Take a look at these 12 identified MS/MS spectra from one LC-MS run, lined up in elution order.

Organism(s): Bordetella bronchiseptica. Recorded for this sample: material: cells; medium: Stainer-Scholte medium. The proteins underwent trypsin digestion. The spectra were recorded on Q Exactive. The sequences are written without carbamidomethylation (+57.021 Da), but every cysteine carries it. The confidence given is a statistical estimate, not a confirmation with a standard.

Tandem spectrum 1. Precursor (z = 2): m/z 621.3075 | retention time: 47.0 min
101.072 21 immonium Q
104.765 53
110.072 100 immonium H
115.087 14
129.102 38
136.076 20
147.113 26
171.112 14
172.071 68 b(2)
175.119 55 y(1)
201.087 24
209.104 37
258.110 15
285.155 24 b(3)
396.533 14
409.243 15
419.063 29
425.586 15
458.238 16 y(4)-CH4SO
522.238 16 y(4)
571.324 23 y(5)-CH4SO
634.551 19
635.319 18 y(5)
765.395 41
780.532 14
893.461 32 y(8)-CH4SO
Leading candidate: NGIQGHIEAM(+15.99)R
Probability: 99%
Mods: oxidation on M10
Share of listed intensity explained: 49%
Cleavages seen: 5 of 10
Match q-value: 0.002
Observed mass: 1240.600 Da
Order taken from the database: N1-G2, Q4-H6, E8-M10

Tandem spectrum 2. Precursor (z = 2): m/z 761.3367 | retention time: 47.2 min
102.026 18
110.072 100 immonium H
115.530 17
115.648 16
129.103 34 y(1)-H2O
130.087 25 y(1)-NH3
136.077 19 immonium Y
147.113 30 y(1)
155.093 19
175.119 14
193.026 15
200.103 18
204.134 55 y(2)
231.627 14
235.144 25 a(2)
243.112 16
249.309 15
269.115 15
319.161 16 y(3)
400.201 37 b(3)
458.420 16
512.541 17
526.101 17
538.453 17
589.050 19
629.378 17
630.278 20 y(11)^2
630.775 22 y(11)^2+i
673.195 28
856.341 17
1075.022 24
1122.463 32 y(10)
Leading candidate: YVHCDVTQEADGK
Probability: 90%
Mods: only the fixed ones
Share of listed intensity explained: 55%
Cleavages seen: 5 of 12
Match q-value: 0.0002
Observed mass: 1520.659 Da
Order taken from the database: Y1-V2, C4-A10

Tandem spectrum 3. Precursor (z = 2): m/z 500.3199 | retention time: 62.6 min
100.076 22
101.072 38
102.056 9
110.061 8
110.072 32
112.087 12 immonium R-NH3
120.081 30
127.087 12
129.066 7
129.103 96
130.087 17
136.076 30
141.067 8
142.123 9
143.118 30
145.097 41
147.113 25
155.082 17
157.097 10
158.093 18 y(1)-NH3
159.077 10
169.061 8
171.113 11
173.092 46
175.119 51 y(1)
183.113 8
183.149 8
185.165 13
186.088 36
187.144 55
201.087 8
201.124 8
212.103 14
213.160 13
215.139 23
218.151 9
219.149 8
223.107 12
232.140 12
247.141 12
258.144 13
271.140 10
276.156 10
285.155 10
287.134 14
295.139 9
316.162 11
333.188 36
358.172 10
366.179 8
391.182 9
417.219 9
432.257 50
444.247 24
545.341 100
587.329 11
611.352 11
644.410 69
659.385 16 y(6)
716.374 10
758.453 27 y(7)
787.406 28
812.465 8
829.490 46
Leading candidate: KLVGIVTNR
Probability: 90%
Mods: none
Share of listed intensity explained: 9%
Cleavages seen: 3 of 8
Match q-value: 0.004
Observed mass: 998.625 Da
Order taken from the database: K1-L2, G4-N8
Probably co-isolated: ATGQVLVTGR, charge 2, m/z 501.29; its peaks: b(2) 173.092, y(2) 232.140, y(3) 333.188, b(4) 358.172, y(4) 432.257, y(5) 545.341, y(6) 644.410, y(8) 829.490

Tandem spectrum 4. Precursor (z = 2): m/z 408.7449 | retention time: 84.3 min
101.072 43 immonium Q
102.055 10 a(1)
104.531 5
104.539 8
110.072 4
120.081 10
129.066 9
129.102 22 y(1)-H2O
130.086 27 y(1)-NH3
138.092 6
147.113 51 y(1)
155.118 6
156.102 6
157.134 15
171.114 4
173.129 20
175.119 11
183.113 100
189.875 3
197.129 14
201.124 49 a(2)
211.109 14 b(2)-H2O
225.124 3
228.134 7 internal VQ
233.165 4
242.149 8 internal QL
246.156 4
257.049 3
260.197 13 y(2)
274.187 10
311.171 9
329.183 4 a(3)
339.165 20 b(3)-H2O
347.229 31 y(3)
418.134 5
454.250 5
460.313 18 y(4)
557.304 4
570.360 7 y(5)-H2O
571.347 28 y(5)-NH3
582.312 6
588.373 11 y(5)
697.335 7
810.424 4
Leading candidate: EVQLSIK
Probability: 99%
Mods: none
Share of listed intensity explained: 56%
Cleavages seen: 5 of 6
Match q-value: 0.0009
Observed mass: 815.475 Da
Order taken from the database: E1-V2

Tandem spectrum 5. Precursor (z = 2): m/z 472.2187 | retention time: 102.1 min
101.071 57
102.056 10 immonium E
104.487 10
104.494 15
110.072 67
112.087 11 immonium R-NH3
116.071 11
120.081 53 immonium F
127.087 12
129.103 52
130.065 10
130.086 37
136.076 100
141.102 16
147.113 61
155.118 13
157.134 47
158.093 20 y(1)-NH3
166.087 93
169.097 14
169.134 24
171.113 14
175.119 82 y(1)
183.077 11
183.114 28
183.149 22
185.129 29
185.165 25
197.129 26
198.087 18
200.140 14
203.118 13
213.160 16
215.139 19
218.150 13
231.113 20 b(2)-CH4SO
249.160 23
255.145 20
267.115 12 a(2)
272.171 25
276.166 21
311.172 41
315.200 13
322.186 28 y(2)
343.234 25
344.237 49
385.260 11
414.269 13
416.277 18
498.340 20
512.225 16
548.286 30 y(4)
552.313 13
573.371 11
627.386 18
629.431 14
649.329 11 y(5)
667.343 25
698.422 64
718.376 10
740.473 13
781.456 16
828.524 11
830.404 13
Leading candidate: M(+15.99)FTPEFR
Probability: 90%
Mods: oxidation on M1
Share of listed intensity explained: 17%
Cleavages seen: 4 of 6
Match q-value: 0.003
Observed mass: 942.423 Da
Order taken from the database: M1-F2, P4-E5

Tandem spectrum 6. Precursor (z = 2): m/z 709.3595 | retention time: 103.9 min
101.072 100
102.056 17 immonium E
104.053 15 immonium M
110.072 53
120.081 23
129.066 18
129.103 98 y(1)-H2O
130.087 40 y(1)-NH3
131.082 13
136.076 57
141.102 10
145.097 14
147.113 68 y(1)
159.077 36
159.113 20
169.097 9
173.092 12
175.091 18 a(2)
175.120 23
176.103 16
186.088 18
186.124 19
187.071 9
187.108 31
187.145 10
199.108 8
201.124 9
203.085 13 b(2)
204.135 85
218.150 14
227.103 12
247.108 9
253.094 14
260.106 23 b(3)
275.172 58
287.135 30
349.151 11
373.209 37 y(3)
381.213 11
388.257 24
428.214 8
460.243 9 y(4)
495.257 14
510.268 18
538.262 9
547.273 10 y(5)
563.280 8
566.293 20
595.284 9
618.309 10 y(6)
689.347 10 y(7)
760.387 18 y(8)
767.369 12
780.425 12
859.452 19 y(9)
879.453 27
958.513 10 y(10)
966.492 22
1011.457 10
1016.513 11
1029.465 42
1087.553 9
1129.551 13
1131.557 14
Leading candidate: MAGAEVVAAASSPEK
Probability: 90%
Mods: none
Share of listed intensity explained: 29%
Cleavages seen: 11 of 14
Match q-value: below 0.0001
Observed mass: 1416.704 Da
Order taken from the database: M1-A2, A4-E5, P13-E14
Probably co-isolated: VSVDHGTAFDIAGK, charge 2, m/z 708.86; its peaks: b(2) 187.108, y(2) 204.135, y(3) 275.172, y(4) 388.257, b(5) 538.262, b(6) 595.284, b(8) 767.369, y(9) 879.453, y(10) 1016.513, b(10) 1029.465

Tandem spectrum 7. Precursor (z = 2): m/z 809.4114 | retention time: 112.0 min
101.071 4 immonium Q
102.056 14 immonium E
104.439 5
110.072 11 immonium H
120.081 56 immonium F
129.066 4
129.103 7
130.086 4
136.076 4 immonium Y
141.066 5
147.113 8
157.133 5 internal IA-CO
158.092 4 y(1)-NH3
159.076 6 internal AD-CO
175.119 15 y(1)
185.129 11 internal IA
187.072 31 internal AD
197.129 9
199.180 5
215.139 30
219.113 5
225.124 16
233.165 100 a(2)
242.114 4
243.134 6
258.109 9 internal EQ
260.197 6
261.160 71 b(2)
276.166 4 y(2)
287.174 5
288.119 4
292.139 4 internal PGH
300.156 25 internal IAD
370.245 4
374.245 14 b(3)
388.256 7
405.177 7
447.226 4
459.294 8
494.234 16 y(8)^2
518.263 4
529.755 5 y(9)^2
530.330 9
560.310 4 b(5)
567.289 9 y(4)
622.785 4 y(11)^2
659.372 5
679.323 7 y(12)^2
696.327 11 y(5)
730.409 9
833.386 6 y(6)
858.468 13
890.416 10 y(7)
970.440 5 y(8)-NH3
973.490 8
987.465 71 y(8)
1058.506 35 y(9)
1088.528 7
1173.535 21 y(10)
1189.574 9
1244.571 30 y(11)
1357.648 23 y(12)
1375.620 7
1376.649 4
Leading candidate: FIIADAPGHEQYTR
Probability: 90%
Mods: none
Share of listed intensity explained: 74%
Cleavages seen: 11 of 13
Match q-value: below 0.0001
Observed mass: 1616.808 Da
Order taken from the database: F1-I2, Q11-Y12

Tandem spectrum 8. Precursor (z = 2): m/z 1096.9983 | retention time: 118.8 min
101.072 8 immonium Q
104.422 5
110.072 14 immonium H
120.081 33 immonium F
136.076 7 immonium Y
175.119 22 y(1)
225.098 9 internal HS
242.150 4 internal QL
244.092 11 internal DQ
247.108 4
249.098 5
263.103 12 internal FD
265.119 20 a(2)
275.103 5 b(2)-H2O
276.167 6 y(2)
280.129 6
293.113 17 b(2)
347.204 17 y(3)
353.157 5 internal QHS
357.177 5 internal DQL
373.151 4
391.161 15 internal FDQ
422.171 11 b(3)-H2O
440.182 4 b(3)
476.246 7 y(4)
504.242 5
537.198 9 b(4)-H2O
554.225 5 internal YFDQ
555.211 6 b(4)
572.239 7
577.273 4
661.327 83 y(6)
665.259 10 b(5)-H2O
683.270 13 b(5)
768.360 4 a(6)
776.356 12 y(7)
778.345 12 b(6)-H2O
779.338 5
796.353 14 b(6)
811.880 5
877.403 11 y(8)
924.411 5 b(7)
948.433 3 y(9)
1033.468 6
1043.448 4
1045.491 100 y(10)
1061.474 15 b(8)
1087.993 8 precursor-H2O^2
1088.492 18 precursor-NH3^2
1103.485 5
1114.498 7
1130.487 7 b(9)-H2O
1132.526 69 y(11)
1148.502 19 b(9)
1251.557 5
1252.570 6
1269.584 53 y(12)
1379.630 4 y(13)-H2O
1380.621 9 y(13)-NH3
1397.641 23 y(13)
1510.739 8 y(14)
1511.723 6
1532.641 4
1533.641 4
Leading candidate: EYFDQLQHSPATDGQEATR
Probability: 99%
Mods: none
Share of listed intensity explained: 89%
Cleavages seen: 16 of 18
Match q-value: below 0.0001
Observed mass: 2191.982 Da
Order taken from the database: E1-Y2, G14-Q15

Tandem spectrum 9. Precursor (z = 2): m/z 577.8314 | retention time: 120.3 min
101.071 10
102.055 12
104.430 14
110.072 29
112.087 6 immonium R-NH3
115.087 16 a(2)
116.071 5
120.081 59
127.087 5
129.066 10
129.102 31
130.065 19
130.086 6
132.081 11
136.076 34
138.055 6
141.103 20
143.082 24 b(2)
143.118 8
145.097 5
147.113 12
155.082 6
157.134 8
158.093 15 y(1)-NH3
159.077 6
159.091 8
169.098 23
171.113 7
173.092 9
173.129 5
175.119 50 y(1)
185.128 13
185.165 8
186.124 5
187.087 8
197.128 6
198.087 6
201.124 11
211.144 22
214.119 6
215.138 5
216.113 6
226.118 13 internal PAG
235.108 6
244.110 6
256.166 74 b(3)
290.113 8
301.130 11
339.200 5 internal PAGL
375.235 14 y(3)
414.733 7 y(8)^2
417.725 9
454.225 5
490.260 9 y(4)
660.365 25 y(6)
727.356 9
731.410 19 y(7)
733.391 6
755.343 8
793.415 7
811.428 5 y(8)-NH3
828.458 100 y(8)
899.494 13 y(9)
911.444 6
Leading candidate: AALAPAGLDTVR
Probability: 99%
Mods: none
Share of listed intensity explained: 42%
Cleavages seen: 8 of 11
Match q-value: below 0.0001
Observed mass: 1153.648 Da
Order taken from the database: G7-L8, T10-V11

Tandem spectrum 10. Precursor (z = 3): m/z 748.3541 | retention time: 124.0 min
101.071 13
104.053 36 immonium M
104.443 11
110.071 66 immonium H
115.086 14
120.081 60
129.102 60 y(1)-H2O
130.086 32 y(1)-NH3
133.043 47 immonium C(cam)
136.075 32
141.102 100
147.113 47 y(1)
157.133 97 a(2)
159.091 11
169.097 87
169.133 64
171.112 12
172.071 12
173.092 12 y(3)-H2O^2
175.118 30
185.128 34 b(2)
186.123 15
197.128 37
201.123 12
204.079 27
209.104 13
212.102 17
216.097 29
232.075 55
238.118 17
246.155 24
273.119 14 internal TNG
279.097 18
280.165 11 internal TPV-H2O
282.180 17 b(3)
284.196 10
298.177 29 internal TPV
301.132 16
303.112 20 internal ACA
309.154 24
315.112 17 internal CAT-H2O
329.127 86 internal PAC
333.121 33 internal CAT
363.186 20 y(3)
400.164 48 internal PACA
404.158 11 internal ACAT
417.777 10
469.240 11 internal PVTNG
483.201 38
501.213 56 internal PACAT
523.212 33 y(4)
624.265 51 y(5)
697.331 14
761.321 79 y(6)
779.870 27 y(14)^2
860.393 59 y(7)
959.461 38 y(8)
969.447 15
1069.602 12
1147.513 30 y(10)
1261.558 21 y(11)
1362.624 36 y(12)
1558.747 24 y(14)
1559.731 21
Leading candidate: ALPACATPVTNGMVVHTCSEK
Probability: 90%
Mods: only the fixed ones
Share of listed intensity explained: 58%
Cleavages seen: 13 of 20
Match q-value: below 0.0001
Observed mass: 2242.040 Da
Order taken from the database: A1-L2, A4-T7, P8-V9, G12-M13, S19-E20

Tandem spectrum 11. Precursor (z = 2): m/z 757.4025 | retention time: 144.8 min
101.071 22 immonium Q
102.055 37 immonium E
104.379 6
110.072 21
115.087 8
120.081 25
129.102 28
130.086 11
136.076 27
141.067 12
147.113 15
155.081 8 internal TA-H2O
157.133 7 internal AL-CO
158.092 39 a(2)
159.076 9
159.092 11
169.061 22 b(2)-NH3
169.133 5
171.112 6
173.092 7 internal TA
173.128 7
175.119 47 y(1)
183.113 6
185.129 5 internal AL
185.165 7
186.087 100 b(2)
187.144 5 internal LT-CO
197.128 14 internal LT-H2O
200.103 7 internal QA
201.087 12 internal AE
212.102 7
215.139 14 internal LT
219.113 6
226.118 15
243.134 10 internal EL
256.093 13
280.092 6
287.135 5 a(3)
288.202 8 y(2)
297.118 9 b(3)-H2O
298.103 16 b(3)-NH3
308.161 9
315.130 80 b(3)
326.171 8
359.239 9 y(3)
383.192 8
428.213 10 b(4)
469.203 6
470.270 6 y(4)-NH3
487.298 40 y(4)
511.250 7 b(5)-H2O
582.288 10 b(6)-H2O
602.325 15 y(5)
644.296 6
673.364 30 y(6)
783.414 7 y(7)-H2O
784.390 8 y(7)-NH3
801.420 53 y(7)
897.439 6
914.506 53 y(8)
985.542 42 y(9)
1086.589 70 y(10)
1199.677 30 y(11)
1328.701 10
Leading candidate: NAELTALQADQALR
Probability: 99%
Mods: none
Share of listed intensity explained: 74%
Cleavages seen: 12 of 13
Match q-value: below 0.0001
Observed mass: 1512.790 Da
Order taken from the database: N1-A2

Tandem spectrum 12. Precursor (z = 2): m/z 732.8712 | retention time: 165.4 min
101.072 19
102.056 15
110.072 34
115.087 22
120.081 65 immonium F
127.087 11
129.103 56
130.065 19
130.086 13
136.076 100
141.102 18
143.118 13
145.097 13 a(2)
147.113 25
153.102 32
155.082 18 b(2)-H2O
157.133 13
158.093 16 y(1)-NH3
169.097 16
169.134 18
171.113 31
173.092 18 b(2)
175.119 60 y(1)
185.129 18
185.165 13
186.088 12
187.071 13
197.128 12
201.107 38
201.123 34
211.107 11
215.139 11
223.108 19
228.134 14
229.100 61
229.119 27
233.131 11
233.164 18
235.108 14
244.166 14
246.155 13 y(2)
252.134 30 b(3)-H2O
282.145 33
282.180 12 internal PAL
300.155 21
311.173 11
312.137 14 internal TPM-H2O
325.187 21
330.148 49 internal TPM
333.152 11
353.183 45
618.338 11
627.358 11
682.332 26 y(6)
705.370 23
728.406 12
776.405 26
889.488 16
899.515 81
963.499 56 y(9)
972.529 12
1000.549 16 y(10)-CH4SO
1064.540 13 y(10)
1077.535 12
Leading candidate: ATPMTPALFAAM(+15.99)AR
Probability: 90%
Mods: oxidation on M12
Share of listed intensity explained: 27%
Cleavages seen: 6 of 13
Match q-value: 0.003
Observed mass: 1463.728 Da
Order taken from the database: A1-T2, P3-M4, P6-L8, F9-M12